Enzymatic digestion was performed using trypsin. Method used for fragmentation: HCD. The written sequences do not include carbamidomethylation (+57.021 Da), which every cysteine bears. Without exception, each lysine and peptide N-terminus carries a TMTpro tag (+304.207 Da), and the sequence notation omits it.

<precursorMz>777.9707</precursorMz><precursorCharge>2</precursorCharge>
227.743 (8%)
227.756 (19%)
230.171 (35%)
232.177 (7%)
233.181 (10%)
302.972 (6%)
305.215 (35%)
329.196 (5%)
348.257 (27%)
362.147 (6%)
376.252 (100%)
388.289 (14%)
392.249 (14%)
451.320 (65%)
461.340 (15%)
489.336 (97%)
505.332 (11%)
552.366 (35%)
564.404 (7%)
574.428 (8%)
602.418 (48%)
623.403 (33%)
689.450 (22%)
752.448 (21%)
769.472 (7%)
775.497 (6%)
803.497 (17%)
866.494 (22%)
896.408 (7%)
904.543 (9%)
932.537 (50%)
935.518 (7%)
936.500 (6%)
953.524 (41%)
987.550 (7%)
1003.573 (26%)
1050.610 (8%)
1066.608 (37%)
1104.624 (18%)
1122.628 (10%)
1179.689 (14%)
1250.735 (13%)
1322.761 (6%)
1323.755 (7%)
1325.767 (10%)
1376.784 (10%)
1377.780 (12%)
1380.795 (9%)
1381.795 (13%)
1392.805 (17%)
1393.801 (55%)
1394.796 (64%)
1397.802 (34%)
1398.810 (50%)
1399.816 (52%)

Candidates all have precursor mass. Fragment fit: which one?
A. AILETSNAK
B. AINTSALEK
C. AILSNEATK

Candidate C.

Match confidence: high, 99%
What each peak is:
* 305.22 = intact tag
* 348.26 = a1
* 376.25 = b1
* 451.32 = y1
* 461.34 = a2
* 489.34 = b2
* 552.37 = y2
* 574.43 = a3
* 602.42 = b3
* 623.40 = y3
* 689.45 = b4
* 752.45 = y4
* 775.50 = a5
* 803.50 = b5
* 866.49 = y5
* 904.54 = a6
* 932.54 = b6
* 935.52 = y6-H2O
* 936.50 = y6-NH3
* 953.52 = y6
* 1003.57 = b7
* 1066.61 = y7
* 1104.62 = b8
* 1179.69 = y8